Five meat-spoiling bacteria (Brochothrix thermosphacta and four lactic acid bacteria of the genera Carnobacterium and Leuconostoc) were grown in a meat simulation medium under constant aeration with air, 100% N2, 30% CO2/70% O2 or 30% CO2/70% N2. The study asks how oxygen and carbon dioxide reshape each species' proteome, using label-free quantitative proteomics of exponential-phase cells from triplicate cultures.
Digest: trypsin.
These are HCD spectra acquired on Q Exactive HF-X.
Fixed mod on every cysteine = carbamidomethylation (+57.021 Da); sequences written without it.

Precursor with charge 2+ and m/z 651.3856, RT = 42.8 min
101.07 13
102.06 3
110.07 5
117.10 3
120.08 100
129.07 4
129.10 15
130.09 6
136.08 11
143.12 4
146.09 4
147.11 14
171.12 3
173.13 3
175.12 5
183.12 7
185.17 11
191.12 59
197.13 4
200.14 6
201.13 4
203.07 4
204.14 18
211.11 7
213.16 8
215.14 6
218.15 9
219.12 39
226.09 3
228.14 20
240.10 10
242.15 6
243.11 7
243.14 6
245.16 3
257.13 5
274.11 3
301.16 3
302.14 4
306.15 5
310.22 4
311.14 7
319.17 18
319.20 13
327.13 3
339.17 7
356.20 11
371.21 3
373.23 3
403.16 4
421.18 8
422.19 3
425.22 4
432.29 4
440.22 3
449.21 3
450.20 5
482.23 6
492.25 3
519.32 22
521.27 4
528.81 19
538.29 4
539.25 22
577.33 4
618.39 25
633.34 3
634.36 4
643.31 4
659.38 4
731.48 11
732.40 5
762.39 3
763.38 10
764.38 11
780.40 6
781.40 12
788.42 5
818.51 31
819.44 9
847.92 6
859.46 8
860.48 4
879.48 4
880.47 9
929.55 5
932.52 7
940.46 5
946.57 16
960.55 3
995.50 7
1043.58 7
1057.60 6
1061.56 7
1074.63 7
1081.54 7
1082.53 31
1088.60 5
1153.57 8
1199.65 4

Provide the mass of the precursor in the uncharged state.
1300.757 Da, found by subtracting 1.00728 from the m/z and multiplying the difference by 2.

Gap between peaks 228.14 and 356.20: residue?
Difference 128.06, in line with glutamine (Q) (residue mass 128.06).

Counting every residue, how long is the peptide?
Its length is 12 residues.

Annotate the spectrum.
y1 +K 147.11 | y2 +A 218.15 | y3 +T 319.20 | y4 +I 432.29 | y5 +S 519.32 | y6 +V 618.39 | y7 +I 731.48 | y8 +S 818.51 | y9 +Q 946.57 | y10 +Q 1074.63 | b2 +LN 228.14 | b3 +Q 356.20 | y1-H2O 129.10 | y1-NH3 130.09 | y2-NH3 201.13 | y9-NH3 929.55 | y10-NH3 1057.60 | y10-H2O++ 528.81 | b2-NH3 211.11 | b3-NH3 339.17 | a2 200.14 | imm(Q) 101.07

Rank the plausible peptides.
LNQQSIVSITAK
Estimated probability: 99%
Probable co-eluting peptide: AGIELSNETQLK (2+), giving b2 129.07 | b3 242.15 | y6 732.40 | y8 932.52 | y9 1061.56